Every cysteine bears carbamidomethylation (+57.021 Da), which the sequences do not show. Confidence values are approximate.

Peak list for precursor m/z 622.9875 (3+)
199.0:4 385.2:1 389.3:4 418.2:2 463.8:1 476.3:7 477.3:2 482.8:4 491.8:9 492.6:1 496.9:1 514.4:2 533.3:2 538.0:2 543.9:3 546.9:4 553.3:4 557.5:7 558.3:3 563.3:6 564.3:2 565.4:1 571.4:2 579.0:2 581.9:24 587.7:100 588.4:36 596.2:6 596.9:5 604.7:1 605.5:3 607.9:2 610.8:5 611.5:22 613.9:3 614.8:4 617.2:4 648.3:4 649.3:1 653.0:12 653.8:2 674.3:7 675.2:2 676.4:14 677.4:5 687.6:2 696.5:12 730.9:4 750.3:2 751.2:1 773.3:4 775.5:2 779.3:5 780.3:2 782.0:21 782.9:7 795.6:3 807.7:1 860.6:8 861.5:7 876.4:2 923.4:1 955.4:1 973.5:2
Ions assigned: 389.3 [y3] | 476.3 [y4] | 477.3 [y4 iso1] | 546.9 [b10++] | 563.3 [y5] | 564.3 [y5 iso1] | 587.7 [b11-H2O++] | 653.0 [b12++] | 676.4 [y6] | 677.4 [y6 iso1] | 696.5 [b13++] | 775.5 [y7] | 860.6 [b16++ or y16-H2O++]
Top candidate: QQYSQVEGATVLSSELK
Reliability: probable
Modified residues: none | Calculated mass: 1865.9371 Da | Matched intensity: 41% | Backbone bonds with an ion: 5 of 16 | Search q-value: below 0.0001 | Precursor neutral mass: 1865.941 Da | Order not fixed by the main ion series: Q1-T10, E15-K17

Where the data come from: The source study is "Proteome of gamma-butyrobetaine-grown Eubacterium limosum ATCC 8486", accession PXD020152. In terms of species, the sample is from Eubacterium limosum. Cells lysed (RIPA, urea/thiourea), TCA precipitated, reduced, alkylated, trypsin digested; online 2D LC (high-pH C18 in 8 fractions, then low-pH C18) on Orbitrap Fusion, data-dependent MS/MS. Conditions of this sample: strain: ATCC 8486; genome: CP019962.1; material: cells; treatment: gamma-butyrobetaine as growth substrate; dose: 50 mM; medium: defined anaerobic low salt medium. enzyme=trypsin. Mass spectrometer: Orbitrap Fusion. Low-resolution MS/MS; allow 0.5 m/z on fragment masses.